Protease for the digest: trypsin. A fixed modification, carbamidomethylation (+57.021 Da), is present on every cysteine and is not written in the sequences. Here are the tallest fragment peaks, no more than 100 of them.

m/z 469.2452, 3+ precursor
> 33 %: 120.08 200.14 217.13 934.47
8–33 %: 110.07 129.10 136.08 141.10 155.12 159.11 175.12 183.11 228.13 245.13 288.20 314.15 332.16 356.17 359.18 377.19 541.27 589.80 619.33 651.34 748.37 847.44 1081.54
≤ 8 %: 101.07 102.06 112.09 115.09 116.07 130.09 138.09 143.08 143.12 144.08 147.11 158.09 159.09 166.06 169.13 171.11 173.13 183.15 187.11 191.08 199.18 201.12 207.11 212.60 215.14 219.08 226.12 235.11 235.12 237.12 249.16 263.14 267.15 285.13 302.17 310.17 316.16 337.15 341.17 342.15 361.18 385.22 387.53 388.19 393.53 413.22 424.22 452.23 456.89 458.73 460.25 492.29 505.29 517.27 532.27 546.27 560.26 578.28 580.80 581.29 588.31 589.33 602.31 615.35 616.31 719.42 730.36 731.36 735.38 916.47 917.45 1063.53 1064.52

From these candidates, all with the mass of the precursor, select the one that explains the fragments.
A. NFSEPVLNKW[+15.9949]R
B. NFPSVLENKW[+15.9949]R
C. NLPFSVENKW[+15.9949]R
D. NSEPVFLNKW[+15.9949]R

Candidate C. For the b and y ions, the match counts are 6 for A, 7 for B, 14 for C and 6 for D.

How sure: strong
Explained peaks: E immonium = 102.06; R-NH3 immonium = 112.09; F immonium = 120.08; y1-NH3 = 158.09; W immonium = 159.09; internal-SV-CO = 159.11; y1 = 175.12; internal-SV = 187.11; a2 = 200.14; internal-FS-CO = 207.11; internal-PF-CO = 217.13; b2 = 228.13; internal-FS = 235.11; internal-PF = 245.13; y4++ = 310.17; internal-PFS-H2O = 314.15; internal-PFS = 332.16; y2-H2O = 359.18; y8+++ = 361.18; y2 = 377.19; y9+++ = 393.53; y6++ = 424.22; y7-H2O++ = 458.73; y3 = 505.29; y8-H2O++ = 532.27; y8++ = 541.27; y9-H2O++ = 580.80; y9-NH3++ = 581.29; y9++ = 589.80; b10++ = 616.31; y4 = 619.33; y5-H2O = 730.36; y5 = 748.37; y6 = 847.44; y7-NH3 = 917.45; y7 = 934.47; y8-H2O = 1063.53; y8-NH3 = 1064.52; y8 = 1081.54